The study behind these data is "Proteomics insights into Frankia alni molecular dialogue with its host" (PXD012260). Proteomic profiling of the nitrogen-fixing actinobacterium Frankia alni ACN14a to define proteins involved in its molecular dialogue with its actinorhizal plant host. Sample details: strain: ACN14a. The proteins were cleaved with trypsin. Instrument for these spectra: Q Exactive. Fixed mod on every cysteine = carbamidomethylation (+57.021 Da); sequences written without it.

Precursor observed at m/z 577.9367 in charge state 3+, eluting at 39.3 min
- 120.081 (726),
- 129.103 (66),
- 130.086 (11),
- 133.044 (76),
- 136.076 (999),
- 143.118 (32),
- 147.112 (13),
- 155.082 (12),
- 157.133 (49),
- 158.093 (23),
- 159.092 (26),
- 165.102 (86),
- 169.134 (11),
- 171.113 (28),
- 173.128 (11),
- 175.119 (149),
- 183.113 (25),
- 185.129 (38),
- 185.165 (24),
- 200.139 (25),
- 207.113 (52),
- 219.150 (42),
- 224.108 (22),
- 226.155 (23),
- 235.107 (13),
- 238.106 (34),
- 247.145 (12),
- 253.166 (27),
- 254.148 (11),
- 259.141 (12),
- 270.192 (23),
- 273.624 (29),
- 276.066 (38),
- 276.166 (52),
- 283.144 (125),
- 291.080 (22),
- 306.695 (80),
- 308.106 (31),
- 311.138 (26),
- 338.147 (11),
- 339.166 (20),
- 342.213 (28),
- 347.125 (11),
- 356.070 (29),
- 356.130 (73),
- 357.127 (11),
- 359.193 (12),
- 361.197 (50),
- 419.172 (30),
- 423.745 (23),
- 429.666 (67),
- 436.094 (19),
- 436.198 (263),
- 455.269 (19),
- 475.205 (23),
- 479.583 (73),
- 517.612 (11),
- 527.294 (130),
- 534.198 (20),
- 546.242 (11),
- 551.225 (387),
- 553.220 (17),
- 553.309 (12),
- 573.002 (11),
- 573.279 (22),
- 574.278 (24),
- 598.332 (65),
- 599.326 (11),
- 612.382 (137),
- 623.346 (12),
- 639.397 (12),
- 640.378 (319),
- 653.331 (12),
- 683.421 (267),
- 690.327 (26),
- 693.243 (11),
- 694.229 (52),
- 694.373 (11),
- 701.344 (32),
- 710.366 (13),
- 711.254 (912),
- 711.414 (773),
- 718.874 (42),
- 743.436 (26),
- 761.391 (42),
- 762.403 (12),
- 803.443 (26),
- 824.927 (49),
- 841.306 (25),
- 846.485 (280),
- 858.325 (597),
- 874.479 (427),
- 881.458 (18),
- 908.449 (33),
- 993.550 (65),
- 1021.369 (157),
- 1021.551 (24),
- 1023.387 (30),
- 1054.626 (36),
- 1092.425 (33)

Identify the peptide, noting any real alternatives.
LREAGLAYFCDCTR
P(correct): 0.99

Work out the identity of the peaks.
120.081 [imm F], 133.044 [imm C(cam)], 136.076 [imm Y], 143.118 [GL-28 internal], 157.133 [LA-28 internal], 158.093 [y1-17], 171.113 [GL internal], 175.119 [y1], 185.129 [LA internal], 207.113 [AY-28 internal], 235.107 [AY internal], 253.166 [b2-17], 259.141 [y2-17], 270.192 [b2], 276.066 [CD internal], 276.166 [y2], 283.144 [YF-28 internal], 308.106 [FC internal], 311.138 [YF internal], 347.125 [y5-18(2+)], 356.130 [y5(2+)], 419.172 [y3-17], 429.666 [y6(2+)], 436.094 [CDC internal], 436.198 [y3], 527.294 [b5], 534.198 [y4-17], 551.225 [y4], 612.382 [a6], 623.346 [b6-17], 640.378 [b6], 683.421 [a7], 693.243 [y5-18], 694.229 [y5-17], 711.254 [y5], 711.414 [b7], 846.485 [a8], 858.325 [y6], 874.479 [b8], 993.550 [a9], 1021.551 [b9], 1092.425 [y8]